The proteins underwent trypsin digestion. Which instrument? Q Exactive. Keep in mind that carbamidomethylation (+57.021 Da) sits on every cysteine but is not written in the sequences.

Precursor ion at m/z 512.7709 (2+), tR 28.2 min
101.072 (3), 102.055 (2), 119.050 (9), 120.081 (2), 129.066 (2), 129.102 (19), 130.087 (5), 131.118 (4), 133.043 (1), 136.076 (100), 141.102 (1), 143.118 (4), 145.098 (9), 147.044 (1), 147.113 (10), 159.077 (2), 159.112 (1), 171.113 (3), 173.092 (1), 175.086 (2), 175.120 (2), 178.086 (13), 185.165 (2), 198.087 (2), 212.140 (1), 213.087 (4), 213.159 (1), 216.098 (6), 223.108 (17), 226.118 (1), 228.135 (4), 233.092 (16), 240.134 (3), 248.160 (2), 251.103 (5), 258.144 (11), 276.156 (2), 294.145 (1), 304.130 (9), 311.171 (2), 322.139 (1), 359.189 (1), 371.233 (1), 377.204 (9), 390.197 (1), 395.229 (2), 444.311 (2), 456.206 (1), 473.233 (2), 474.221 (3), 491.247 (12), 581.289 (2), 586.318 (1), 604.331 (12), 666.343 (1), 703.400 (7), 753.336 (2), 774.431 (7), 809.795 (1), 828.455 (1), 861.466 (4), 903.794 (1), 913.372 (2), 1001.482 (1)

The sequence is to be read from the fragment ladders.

A precursor at m/z 512.7709 with charge 2+ means a neutral mass of 1023.527 Da.

y ladder (C-terminus first), start = water + proton (19.018):
y1 147.113: +128.095 = K
y2 276.156: +129.043 = E
y3 377.204: +101.048 = T
y4 491.247: +114.043 = N
y5 604.331: +113.084 = L/I
y6 703.400: +99.069 = V
y7 774.431: +71.031 = A
y8 861.466: +87.035 = S
Last y -> MH+ (whole peptide): 163.07 = Y

b ions read from the N-terminal end; the starting point is a proton (1.007):
b2 251.103: +250.096 = maybe S + Y; order not shown
b3 322.139: +71.036 = A

Matched peptide: YSAVINTEK. Calculated mass: 1023.524 Da. Telling L from I takes more than these masses.

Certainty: very high, 99%
Annotated peaks:
102.06  Imm-E
129.10  y1-H2O
130.09  y1-NH3
136.08  Imm-Y
143.12  internal AV-CO
147.11  y1
159.08  internal SA
171.11  internal AV
185.17  internal VI-CO
198.09  internal NT-H2O
213.16  internal VI
216.10  internal NT
223.11  a2
228.14  internal IN
233.09  b2-H2O
251.10  b2
258.14  y2-H2O
276.16  y2
294.15  a3
304.13  b3-H2O
322.14  b3
359.19  y3-H2O
377.20  y3
473.23  y4-H2O
474.22  y4-NH3
491.25  y4
586.32  y5-H2O
604.33  y5
703.40  y6
774.43  y7
861.47  y8